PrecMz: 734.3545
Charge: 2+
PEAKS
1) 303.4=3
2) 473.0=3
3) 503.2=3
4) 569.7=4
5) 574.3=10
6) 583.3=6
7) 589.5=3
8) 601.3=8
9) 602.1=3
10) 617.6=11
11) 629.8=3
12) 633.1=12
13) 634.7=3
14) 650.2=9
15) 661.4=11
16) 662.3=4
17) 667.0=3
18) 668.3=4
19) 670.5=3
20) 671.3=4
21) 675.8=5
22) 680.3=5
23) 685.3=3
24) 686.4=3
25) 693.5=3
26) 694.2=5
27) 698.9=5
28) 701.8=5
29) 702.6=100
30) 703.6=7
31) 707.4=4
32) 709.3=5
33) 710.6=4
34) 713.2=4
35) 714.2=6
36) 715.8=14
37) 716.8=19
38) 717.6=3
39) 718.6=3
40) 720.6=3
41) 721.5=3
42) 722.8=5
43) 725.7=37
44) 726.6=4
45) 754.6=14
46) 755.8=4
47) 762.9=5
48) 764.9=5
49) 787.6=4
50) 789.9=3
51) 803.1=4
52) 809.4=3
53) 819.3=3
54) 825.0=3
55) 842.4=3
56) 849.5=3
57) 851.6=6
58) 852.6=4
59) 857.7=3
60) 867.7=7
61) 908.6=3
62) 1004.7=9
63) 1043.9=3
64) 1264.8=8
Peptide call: M[Oxidation]SGGDHIHGGTVVGK, firm
Calculated mass: 1466.6936 Da
Matched intensity: 29%
Bonds covered: 7 of 14
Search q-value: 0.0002
Residues the ladder does not order: M1-D5, G10-V12, G14-K15
Peak assignments:
303.4  y3
617.6  y7
754.6  y8
867.7  y9
1004.7  y10
601.3  b6
851.6  b8
908.6  b9
1264.8  b13
633.1  b13++
583.3  b6-H2O
725.7  precursor-H2O++
602.1  b6 13C
755.8  y8 13C
852.6  b8 13C

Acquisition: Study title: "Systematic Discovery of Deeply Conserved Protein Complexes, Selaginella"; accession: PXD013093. Biological source: Selaginella moellendorffii. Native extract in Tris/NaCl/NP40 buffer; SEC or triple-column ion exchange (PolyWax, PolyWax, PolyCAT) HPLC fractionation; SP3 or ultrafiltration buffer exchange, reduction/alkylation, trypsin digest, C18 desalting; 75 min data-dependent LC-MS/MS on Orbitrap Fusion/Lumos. Experimental condition: run type: fraction series; material: green tissue; extract: native protein extract, size exclusion chromatography; fraction: SEC fraction 12. Digestion protease: trypsin. Acquired on Orbitrap Fusion Lumos. Fragments were measured at unit resolution, so match them within 0.5 m/z.